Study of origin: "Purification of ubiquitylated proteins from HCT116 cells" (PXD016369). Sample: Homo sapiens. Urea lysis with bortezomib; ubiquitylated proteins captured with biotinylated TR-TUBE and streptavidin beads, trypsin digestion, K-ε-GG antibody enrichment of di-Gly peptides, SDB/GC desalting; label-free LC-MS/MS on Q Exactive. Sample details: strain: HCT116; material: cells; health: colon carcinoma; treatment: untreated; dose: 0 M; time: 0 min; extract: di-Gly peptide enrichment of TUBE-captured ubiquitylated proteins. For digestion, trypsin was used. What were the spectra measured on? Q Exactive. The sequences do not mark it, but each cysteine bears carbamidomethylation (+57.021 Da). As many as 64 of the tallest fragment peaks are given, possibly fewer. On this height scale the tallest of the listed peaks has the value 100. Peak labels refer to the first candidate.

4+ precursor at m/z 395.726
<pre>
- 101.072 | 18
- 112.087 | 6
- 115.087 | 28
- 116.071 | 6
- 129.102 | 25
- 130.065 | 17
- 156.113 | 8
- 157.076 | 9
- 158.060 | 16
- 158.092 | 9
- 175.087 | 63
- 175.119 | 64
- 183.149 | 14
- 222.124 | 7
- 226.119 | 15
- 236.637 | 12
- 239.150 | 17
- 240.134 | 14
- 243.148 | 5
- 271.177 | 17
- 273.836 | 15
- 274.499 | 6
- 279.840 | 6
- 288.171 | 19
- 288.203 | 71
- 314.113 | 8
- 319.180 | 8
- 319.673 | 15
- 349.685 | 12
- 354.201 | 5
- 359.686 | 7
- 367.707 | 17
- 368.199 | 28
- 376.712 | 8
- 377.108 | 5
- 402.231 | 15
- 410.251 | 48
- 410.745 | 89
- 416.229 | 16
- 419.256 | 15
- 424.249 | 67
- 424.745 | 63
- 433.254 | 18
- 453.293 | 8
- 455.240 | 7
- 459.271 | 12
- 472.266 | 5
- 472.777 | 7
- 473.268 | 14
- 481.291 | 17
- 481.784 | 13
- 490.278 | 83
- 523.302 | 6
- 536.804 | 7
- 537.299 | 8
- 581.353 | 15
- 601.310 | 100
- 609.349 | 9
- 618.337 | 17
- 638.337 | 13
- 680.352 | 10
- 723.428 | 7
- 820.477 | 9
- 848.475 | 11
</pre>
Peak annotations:
175.119,y1 +R
288.203,y2 +I
490.278,y3 +W(+15.99)
618.337,y4 +Q
376.712,b6++
433.254,b7++ +I
481.784,b8++ +P
158.092,y1-NH3
271.177,y2-NH3
472.266,y3-H2O
601.310,y4-NH3
349.685,y5-NH3++
239.150,b2-H2O
240.134,b2-NH3
638.337,b5-NH3
319.180,b5-H2O++
319.673,b5-NH3++
367.707,b6-H2O++
848.475,b7-NH3
424.249,b7-H2O++
424.745,b7-NH3++
472.777,b8-H2O++
473.268,b8-NH3++
536.804,b9-H2O++
537.299,b9-NH3++
101.072,a1
226.119,int(PQ)
481.291,int(NRPI)
112.087,imm(R-NH3)
Match: QKQNRPIPQW(+15.99)IR
ID confidence: 90%
Next best: nothing close
Molecular formula: C70H114N24O18
Calculated mass: 1578.8743 Da
Cleavages seen: 6 of 11
Neutral mass: 1578.875 Da